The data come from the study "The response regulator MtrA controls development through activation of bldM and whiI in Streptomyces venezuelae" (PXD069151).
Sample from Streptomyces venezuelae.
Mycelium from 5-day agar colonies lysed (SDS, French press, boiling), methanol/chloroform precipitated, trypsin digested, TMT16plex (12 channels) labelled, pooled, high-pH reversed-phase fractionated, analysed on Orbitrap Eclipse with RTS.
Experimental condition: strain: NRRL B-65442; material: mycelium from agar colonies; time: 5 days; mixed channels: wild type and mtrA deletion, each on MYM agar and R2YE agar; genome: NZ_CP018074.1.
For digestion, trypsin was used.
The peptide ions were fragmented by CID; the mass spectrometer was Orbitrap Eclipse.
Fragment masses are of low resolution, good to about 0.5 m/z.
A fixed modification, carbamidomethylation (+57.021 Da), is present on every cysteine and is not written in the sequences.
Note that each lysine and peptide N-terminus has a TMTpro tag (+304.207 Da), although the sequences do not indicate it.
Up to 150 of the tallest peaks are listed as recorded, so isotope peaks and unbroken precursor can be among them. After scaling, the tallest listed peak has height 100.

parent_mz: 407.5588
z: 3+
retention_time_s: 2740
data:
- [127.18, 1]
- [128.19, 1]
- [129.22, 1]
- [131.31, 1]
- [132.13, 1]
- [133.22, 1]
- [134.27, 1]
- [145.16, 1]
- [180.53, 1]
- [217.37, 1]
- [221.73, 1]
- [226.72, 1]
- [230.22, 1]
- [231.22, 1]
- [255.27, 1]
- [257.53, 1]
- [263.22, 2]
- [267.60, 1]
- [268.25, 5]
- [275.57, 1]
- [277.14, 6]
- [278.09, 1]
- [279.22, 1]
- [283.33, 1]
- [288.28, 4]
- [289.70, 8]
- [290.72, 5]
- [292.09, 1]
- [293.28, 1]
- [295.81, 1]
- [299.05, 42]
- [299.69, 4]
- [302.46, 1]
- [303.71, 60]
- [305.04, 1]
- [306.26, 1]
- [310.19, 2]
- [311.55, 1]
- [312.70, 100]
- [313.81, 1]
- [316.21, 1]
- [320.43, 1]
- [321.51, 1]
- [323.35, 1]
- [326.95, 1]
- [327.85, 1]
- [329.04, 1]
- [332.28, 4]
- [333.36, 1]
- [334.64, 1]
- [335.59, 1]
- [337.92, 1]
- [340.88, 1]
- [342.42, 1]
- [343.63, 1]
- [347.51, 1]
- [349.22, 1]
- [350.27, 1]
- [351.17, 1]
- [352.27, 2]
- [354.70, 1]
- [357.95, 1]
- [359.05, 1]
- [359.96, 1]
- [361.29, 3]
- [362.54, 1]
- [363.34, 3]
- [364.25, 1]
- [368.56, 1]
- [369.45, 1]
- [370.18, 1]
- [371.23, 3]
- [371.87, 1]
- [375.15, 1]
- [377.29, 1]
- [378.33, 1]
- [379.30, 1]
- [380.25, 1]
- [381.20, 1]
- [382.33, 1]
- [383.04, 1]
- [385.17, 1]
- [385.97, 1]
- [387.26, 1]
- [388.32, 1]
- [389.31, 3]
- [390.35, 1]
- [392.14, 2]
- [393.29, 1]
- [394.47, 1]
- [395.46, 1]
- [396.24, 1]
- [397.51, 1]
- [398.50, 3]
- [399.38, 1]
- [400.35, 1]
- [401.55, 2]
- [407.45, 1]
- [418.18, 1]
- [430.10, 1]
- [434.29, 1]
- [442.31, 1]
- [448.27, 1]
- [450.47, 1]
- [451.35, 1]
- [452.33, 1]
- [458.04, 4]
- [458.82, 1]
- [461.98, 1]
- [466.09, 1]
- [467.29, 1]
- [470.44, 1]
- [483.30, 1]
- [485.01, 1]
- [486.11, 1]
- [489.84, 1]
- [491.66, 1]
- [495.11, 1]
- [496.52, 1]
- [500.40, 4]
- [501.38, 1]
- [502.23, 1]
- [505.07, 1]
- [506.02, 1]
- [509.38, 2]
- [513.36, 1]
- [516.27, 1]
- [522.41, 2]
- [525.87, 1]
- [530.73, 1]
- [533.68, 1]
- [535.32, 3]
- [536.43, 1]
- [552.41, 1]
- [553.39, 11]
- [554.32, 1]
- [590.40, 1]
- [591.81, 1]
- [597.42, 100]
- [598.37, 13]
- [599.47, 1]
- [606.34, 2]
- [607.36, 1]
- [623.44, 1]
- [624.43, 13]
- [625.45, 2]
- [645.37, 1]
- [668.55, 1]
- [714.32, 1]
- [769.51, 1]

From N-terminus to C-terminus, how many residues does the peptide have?
Its length is 8 residues.

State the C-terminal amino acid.
Arginine [R].

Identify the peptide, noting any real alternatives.
#1 M[+15.9949]TAPPDLR	high

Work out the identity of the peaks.
288.28 (y2+), 299.05 (y5++), 312.70 (b3++), 361.29 (b4++), 500.40 (y4+), 501.38 (y4+ isotope), 535.32 (b2-H2O+), 536.43 (b2-H2O+ isotope), 553.39 (b2+), 554.32 (b2+ isotope), 597.42 (y5+), 598.37 (y5+ isotope), 624.43 (b3+), 625.45 (b3+ isotope)

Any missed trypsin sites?
There are none.

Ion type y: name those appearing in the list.
y2, y4 and y5.